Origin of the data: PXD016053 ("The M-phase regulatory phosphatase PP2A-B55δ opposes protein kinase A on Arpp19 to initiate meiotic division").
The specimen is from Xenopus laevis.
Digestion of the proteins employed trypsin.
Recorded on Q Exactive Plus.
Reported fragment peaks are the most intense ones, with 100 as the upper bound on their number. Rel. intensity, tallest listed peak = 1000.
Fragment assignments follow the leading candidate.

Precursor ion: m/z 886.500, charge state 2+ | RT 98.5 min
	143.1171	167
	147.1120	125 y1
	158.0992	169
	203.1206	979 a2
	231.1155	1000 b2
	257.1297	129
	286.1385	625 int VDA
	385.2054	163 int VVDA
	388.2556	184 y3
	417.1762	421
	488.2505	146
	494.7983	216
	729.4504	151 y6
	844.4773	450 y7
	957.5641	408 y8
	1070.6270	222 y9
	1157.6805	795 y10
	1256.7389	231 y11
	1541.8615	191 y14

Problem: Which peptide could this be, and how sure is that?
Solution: MVVDAVSLLDDLLQLK (99%)

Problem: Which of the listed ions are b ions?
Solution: b2.

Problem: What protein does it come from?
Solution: T-complex protein 1 subunit eta (LOC495278, Q7ZYP8), residues 196 to 211 (shared; other genes: 3).